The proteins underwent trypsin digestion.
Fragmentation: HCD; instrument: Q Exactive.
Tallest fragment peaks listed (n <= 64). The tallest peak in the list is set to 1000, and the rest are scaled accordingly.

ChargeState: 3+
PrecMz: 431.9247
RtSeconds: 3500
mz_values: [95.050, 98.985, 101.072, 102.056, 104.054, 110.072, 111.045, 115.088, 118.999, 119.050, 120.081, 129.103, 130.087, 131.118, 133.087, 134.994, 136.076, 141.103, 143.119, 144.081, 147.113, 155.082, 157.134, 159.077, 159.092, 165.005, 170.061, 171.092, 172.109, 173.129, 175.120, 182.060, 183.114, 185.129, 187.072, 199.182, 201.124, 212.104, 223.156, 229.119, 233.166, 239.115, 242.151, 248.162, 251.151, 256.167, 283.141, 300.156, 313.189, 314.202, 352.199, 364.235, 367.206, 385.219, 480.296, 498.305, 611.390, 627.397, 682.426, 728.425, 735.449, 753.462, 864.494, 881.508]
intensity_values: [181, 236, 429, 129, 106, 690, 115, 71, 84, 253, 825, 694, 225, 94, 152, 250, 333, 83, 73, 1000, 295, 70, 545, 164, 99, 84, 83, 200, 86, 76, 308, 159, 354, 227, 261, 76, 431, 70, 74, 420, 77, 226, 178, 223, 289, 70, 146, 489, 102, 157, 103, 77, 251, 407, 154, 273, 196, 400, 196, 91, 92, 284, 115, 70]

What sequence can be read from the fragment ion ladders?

The precursor's neutral mass is 1292.752 Da, given m/z 431.9247 and charge 3+.

The y-ion series, read from the C-terminus, with a start of 19.018 (water plus a proton):
y1 147.113: +128.095 = K
y2 248.162: +101.049 = T
y3 385.219: +137.057 = H
y4 498.305: +113.086 = L/I
y5 611.390: +113.085 = L/I
y6 682.426: +71.036 = A
y7 753.462: +71.036 = A
From: last y ion; to: whole peptide (MH+); difference: 540.30 = a gap (residues unknown)

b series, N-terminal end first, starting from the mass of a proton (1.007):
b2 229.119: +228.112 = a gap that may be D + L/I, or E + V, or M + P (this step gives no order)
b3 300.156: +71.037 = A

b 300.156 plus y 753.462 differs from the neutral mass plus two protons by 241.15 = a gap that may be L/I + Q (this step gives no order)

Putting the steps together: [gap 228.112]A[gap 241.15]AALLHTK. This is not a full sequence. L = Leu or Ile.

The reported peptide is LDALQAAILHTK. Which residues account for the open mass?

The gap of 228.112 is LD, calculated 228.111.
The gap of 241.15 is LQ, calculated 241.143.
The whole peptide comes to 1292.745 Da, against 1292.752 measured.

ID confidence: very high
Explained peaks: 129.103 [y1-H2O] | 110.072 [Imm-H] | 300.156 [b3] | 201.124 [a2] | 101.072 [Imm-Q] | 229.119 [b2] | 385.219 [y3] | 147.113 [y1] | 753.462 [y7] | 498.305 [y4] | 367.206 [y3-H2O] | 130.087 [y1-NH3] | 248.162 [y2] | 611.390 [y5] | 682.426 [y6] | 480.296 [y4-H2O] | 864.494 [y8-NH3] | 352.199 [internal-LHT] | 313.189 [internal-ALQ] | 735.449 [y7-H2O] | 364.235 [internal-ILH] | 256.167 [internal-AAI]